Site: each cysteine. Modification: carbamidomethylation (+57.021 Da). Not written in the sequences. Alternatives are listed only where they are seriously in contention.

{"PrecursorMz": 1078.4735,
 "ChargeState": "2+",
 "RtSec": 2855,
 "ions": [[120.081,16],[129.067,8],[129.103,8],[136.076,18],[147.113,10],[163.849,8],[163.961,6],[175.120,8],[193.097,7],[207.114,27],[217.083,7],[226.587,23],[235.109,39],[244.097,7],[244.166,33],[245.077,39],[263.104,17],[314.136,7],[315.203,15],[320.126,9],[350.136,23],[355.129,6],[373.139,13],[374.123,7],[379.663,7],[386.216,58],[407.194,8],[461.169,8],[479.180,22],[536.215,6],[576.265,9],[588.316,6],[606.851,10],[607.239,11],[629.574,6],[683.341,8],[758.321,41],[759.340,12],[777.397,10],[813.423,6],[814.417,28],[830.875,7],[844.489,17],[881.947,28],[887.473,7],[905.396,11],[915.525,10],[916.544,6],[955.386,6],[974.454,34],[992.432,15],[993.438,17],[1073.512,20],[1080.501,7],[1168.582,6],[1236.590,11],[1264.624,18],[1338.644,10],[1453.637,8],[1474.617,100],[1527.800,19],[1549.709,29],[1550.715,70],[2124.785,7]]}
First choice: SFDEQPDTYVCPQ[Deamidated]CIAPK
Reliability: 98%
Error: +4.0 ppm
Bond coverage: 12 of 17
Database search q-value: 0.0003
Peak labels: y1 at 147.113, y2 at 244.166, y3 at 315.203, y5 at 588.316, y7 at 814.417, y8 at 974.454, y9 at 1073.512, y10 at 1236.590, y13 at 1549.709, b2 at 235.109, b3 at 350.136, b4 at 479.180, b5 at 607.239, y1-H2O at 129.103, y14-NH3^2 at 830.875, b4-H2O at 461.169, a2 at 207.114, int(PDT) at 314.136, int(DEQ-H2O) at 355.129, int(DEQ) at 373.139, int(PDTYV) at 576.265, imm. F at 120.081, imm. Y at 136.076

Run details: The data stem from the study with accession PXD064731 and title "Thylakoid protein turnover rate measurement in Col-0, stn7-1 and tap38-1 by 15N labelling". Species sampled: Arabidopsis thaliana. Sample details: strain: Col-0; genotype: wild type; treatment: 15N metabolic labelling. Proteolysis was carried out with trypsin. Fragmentation was carried out by HCD, with Orbitrap Exploris 240 as the instrument.